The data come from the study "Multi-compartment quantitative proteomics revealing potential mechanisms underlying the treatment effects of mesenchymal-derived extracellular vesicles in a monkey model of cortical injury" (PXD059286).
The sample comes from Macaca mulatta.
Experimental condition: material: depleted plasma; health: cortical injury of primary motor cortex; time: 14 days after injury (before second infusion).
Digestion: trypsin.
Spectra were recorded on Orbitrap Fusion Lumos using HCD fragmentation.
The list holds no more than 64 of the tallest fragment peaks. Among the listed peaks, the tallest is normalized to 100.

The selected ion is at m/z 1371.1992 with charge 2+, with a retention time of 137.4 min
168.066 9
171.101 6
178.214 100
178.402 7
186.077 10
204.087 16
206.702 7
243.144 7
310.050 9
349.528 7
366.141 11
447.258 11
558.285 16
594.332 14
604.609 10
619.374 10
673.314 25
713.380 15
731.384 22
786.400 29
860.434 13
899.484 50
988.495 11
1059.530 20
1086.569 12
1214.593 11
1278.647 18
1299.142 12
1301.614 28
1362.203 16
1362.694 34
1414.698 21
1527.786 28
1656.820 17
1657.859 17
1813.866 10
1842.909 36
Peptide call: SVGGKEDLIWELLNQAQEHFGKDK
Confidence: 99%
PTMs: none
Theoretical neutral mass: 2740.3820 Da
Matched intensity: 61%
Cleavages seen: 14 of 23
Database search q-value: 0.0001
Residues whose order the peaks leave open: S1-E6, N14-Q15, G21-K24
Matched peaks: 447.258 y4 | 594.332 y5 | 731.384 y6 | 860.434 y7 | 988.495 y8 | 1059.530 y9 | 1301.614 y11 | 1414.698 y12 | 1527.786 y13 | 1656.820 y14 | 1842.909 y15 | 558.285 b6 | 673.314 b7 | 786.400 b8 | 899.484 b9 | 1214.593 b11 | 713.380 y6-H2O | 1362.203 parent-H2O 2+ | 1362.694 parent-NH3 2+ | 243.144 int. GGK